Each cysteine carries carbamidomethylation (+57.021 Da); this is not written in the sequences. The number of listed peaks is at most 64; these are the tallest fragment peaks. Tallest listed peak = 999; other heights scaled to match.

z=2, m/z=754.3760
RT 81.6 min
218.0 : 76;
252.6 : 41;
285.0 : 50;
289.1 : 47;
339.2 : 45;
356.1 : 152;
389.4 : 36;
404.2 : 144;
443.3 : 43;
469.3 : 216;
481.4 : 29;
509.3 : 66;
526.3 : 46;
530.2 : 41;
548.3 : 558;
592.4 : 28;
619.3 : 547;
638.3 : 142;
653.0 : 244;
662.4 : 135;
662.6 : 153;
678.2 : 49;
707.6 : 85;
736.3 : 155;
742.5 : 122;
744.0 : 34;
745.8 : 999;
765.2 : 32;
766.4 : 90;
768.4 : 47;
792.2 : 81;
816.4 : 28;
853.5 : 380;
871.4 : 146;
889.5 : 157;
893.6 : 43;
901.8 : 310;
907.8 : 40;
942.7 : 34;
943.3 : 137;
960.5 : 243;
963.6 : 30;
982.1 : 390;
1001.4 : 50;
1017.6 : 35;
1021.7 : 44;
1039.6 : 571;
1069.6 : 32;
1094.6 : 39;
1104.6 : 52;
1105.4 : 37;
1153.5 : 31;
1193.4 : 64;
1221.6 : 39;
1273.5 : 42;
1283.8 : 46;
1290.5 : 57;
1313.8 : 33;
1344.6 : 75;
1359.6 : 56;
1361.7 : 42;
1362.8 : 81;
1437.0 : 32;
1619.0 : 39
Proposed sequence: ALNGLGESFAGSDAAK (near certain)
Monoisotopic mass: 1506.7314 Da
Intensity explained: 73%
Backbone bonds with an ion: 13 of 15
Observed mass: 1506.737 Da
Order not shown by the fragments: A1-L2, N3-G4
Marked peaks:
- 218.0: y2
- 289.1: y3
- 339.2: b4-NH3
- 356.1: b4
- 404.2: y4
- 469.3: b5
- 509.3: b6-NH3
- 526.3: b6
- 530.2: y6-H2O
- 548.3: y6
- 619.3: y7
- 638.3: b7-NH3
- 662.6: y14++
- 742.5: b8
- 745.8: precursor-H2O++
- 766.4: y8
- 853.5: y9
- 871.4: b9-H2O
- 889.5: b9
- 943.3: b10-NH3
- 960.5: b10
- 982.1: y10
- 1017.6: b11
- 1039.6: y11
- 1104.6: b12
- 1105.4: b12 iso1
- 1273.5: b14-NH3
- 1290.5: b14
- 1344.6: b15-NH3
- 1361.7: b15

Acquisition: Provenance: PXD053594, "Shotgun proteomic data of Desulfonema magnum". Sample source (organism): Desulfonema magnum str. Montpellier. Experimental condition: material: cells; medium: 4-hydroxybenzoate; extract: whole-cell lysate, in-solution tryptic digest (shotgun). Peptides were produced with trypsin as the protease. MS/MS acquired on Bruker Daltonics amaZon series. Low-resolution MS/MS; allow 0.5 m/z on fragment masses.